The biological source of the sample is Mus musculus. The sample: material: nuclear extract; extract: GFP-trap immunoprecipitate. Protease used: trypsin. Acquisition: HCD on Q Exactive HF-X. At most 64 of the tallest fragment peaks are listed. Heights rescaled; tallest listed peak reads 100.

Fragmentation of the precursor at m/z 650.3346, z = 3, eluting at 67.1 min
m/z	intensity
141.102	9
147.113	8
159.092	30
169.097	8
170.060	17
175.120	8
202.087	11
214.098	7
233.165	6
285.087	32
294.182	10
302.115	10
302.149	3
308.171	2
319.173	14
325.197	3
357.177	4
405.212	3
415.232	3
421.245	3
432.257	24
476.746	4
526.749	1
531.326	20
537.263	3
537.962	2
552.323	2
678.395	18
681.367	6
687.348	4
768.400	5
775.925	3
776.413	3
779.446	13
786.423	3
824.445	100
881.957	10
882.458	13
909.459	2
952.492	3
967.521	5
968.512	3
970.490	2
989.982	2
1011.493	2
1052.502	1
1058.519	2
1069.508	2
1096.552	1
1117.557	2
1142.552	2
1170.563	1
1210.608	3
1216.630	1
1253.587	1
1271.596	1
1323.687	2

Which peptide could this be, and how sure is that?
WDPARLNESTTFVLGSR
Est. probability: 99%

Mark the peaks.
y15++ = 824.45, W immonium = 159.09, y4 = 432.26, y5 = 531.33, y6 = 678.40, y3 = 319.17, y7 = 779.45, y16++ isotope = 882.46, y16++ = 881.96, b2 = 302.12, int(PA-CO) = 141.10, y1 = 175.12, int(PA) = 169.10, int(PARLNE) = 681.37, y9 = 967.52, int(LNE) = 357.18, y3-NH3 = 302.15, y14++ = 775.93, int(PAR) = 325.20, y4-NH3 = 415.23, y11 = 1210.61, int(PARLN) = 552.32, y12 = 1323.69, b9 = 1069.51, b9-NH3++ = 526.75, b11-H2O = 1253.59, b11 = 1271.60, y10 = 1096.55, b10 = 1170.56

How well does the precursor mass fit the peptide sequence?
m/z calculated: 650.3340. Resulting error: +0.9 ppm.

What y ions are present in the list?
y1, y3, y4, y5, y6, y7, y9, y10, y11, y12, y14, y15 and y16.

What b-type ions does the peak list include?
b2, b9, b10 and b11.